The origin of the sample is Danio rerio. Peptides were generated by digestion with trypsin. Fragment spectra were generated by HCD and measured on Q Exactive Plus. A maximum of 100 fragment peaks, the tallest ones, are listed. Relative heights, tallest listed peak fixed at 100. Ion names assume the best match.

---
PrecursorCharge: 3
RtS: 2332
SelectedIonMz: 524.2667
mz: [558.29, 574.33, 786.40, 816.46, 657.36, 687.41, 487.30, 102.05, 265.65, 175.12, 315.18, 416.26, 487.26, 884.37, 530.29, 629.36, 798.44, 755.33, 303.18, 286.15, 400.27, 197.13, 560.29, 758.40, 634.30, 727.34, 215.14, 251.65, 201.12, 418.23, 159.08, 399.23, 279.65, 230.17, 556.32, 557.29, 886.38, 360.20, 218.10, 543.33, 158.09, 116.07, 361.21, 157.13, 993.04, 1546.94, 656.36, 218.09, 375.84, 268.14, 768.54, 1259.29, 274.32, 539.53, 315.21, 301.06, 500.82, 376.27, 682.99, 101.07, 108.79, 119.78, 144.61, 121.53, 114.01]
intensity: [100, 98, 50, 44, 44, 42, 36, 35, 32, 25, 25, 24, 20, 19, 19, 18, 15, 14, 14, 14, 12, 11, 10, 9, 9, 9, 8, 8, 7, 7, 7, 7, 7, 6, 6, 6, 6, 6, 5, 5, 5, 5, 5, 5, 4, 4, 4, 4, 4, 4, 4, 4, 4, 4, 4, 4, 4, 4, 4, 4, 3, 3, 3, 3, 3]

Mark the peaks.
175.12,y1+ +R
303.18,y2+ +Q
416.26,y3+ +L
487.30,y4+ +A
574.33,y5+ +S
687.41,y6+ +I
816.46,y7+ +E
361.21,b1+ +(tmt)-M
418.23,b2+ +G
755.33,b5+ +S(ph)AV
884.37,b6+ +E
158.09,y1-NH3+
286.15,y2-NH3+
399.23,y3-NH3+
556.32,y5-H2O+
798.44,y7-H2O+
487.26,b3-H3PO4+
558.29,b4-H3PO4+
657.36,b5-H3PO4+
786.40,b6-H3PO4+
727.34,a5+
159.08,int SA
201.12,int IS
101.07,immonium Q
102.05,immonium E
230.17,intact tag

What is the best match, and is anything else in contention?
(tmt)-MGS(ph)AVEISALQR
How sure: 99%